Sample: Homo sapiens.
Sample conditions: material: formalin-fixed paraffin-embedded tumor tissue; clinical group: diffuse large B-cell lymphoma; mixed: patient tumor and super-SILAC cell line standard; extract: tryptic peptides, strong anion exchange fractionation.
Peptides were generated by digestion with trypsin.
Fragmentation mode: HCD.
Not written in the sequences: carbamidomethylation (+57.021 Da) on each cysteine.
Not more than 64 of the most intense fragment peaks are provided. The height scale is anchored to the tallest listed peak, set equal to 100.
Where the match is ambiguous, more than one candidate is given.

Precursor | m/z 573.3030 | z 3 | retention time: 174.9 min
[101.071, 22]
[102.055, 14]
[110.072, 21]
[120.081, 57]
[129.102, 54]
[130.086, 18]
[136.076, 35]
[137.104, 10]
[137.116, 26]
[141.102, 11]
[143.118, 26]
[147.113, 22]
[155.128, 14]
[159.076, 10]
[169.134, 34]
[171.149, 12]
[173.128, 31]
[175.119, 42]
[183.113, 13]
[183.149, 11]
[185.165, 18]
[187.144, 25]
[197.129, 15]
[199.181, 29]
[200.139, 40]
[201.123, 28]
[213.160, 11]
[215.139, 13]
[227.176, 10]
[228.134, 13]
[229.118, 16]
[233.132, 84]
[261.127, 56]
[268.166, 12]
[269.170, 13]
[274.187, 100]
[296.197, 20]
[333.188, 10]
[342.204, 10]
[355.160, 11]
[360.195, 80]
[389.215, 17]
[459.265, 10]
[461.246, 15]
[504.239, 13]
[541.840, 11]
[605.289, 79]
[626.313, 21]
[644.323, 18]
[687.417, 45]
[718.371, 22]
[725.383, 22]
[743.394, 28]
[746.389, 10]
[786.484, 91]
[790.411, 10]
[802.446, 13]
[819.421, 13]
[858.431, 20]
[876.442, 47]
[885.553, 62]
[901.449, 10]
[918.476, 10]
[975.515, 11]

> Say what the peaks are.
y_1 +R = 175.119 | y_2 +V = 274.187 | y_3 +D = 389.215 | y_4 +D = 504.239 | y_5 +T = 605.289 | y_6 +I = 718.371 | y_7 +T = 819.421 | y_8 +G = 876.442 | y_9 +V = 975.515 | b_6 = 644.323 | b_7 +V = 743.394 | y_8-H2O = 858.431 | b_3-H2O = 355.160 | b_6-H2O = 626.313 | b_7-H2O = 725.383 | a_1 = 102.055

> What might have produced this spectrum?
EN(deam)KTAVVVGTITDDVR
How sure: 99%